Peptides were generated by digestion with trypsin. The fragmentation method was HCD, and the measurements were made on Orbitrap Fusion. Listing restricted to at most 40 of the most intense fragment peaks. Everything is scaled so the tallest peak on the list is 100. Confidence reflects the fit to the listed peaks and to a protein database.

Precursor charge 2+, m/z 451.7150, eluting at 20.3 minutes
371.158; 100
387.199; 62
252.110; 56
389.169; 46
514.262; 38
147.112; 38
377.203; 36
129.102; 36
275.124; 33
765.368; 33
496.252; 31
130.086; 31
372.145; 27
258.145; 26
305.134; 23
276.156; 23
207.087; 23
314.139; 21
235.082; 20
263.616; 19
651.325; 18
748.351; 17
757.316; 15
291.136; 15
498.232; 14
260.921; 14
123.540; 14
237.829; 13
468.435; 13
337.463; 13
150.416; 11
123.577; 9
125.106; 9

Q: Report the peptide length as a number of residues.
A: Length: 7 residues.

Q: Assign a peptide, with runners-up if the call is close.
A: HNHHTEK (confidence 0.99)

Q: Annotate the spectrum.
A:
y(1)-H2O	129.10
y(1)-NH3	130.09
y(1)	147.11
b(2)-NH3	235.08
b(2)	252.11
y(2)-H2O	258.15
b(4)++	263.62
int(HH)	275.12
y(2)	276.16
b(5)-H2O++	305.13
b(5)++	314.14
b(3)-H2O	371.16
b(3)-NH3	372.15
y(3)	377.20
b(3)	389.17
y(4)-H2O	496.25
y(4)	514.26
y(5)	651.33
y(6)-NH3	748.35
y(6)	765.37

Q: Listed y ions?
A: y1, y2, y3, y4, y5 and y6.

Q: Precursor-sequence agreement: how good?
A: Using the theoretical m/z of 451.7150, one obtains an error of 0.0 ppm.